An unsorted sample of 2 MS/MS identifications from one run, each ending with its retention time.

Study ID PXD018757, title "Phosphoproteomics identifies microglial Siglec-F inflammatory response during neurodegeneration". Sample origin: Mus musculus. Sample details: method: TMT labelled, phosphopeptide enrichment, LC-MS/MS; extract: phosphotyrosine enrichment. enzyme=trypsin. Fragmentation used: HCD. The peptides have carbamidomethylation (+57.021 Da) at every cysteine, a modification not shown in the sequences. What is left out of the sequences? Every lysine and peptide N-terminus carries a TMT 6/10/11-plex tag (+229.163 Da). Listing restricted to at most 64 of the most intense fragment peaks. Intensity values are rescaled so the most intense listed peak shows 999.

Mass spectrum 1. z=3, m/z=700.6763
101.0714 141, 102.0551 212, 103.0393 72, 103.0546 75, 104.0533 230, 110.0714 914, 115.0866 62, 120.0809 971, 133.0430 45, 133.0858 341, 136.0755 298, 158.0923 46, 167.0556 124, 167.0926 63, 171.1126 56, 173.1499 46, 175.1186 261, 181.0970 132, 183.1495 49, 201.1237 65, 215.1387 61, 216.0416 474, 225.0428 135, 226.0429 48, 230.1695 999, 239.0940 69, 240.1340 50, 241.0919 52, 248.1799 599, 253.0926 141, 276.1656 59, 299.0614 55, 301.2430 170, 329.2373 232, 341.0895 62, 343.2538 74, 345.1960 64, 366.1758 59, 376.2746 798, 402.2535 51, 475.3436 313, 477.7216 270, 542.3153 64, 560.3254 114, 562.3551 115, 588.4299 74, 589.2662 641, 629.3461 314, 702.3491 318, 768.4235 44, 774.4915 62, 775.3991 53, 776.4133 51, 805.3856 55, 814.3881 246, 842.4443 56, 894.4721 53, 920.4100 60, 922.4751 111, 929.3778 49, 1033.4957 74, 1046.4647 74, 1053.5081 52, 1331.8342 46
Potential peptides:
1. DEDLHDILDY[Phospho]WK (0.99)
What each peak is: 102.0551 (immonium E), 110.0714 (immonium H), 136.0755 (immonium Y), 216.0416 (immonium Y(ph)), 230.1695 (intact tag), 345.1960 (b(1)), 366.1758 (int(DLH)), 376.2746 (y(1)), 477.7216 (b(6)^2+), 562.3551 (y(2)), 589.2662 (b(3)), 702.3491 (b(4)), 805.3856 (y(3)), 920.4100 (y(4)), 1033.4957 (y(5))
Retention time: 172.7 min

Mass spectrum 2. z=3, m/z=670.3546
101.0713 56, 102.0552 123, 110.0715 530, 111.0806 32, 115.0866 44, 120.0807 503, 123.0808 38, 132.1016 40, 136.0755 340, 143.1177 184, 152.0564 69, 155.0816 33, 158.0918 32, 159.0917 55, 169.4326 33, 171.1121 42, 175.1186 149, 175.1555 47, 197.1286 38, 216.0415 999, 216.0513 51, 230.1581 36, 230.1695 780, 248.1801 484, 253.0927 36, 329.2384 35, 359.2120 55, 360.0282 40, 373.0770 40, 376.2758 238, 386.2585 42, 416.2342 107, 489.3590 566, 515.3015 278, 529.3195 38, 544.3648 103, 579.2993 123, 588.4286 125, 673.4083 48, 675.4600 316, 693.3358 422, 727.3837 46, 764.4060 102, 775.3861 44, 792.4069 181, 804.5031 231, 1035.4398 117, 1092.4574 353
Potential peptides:
1. EGYNVY[Phospho]GIESVKI (0.99)
What each peak is: 102.0552 (immonium E), 132.1016 (y(1)), 136.0755 (immonium Y), 216.0415 (immonium Y(ph)), 230.1695 (intact tag), 359.2120 (b(1)), 416.2342 (b(2)), 489.3590 (y(2)), 544.3648 (int(SVK)), 579.2993 (b(3)), 588.4286 (y(3)), 673.4083 (int(ESVK)), 675.4600 (y(4)), 693.3358 (b(4)), 775.3861 (b(5)-NH3), 792.4069 (b(5)), 804.5031 (y(5)), 1035.4398 (b(6)), 1092.4574 (b(7))
Retention time: 159.7 min